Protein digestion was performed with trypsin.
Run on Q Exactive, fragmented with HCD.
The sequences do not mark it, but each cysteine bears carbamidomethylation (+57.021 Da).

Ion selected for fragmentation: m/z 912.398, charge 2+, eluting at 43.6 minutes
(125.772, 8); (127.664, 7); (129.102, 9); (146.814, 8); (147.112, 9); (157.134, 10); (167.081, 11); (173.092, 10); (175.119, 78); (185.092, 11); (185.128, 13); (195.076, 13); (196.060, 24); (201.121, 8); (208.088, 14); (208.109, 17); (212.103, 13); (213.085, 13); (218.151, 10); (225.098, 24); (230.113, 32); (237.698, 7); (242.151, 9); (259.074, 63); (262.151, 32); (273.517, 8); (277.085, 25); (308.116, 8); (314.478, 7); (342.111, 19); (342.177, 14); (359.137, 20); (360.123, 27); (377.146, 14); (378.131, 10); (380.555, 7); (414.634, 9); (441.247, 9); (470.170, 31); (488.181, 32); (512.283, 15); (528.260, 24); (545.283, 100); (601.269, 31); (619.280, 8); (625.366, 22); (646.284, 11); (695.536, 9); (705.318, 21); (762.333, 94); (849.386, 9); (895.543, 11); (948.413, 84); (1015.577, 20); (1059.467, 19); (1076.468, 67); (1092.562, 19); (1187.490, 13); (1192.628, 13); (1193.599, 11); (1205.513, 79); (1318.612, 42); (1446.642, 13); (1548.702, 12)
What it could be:
#1 EM[Oxidation]TQLEQWGCPWSR 0.99
Modified residues: oxidation on M2
Elemental formula: C78H114N22O25S2
Bonds covered: 11 of 13
Residues the ladder does not order: E1-M2, P11-W12
Labelled peaks: 175.119 y1 | 212.103 int(TQ-H2O) | 213.085 b2-CH4SO | 230.113 int(TQ) | 242.151 int(QL) | 259.074 b2-H2O | 262.151 y2 | 277.085 b2 | 359.137 int(M[Oxidation]TQ-H2O) | 360.123 b3-H2O | 377.146 int(M[Oxidation]TQ) | 378.131 b3 | 488.181 b4-H2O | 528.260 y4-NH3 | 545.283 y4 | 601.269 b5-H2O | 619.280 b5 | 705.318 y5 | 762.333 y6 | 948.413 y7 | 1076.468 y8 | 1187.490 y9-H2O | 1205.513 y9 | 1318.612 y10 | 1446.642 y11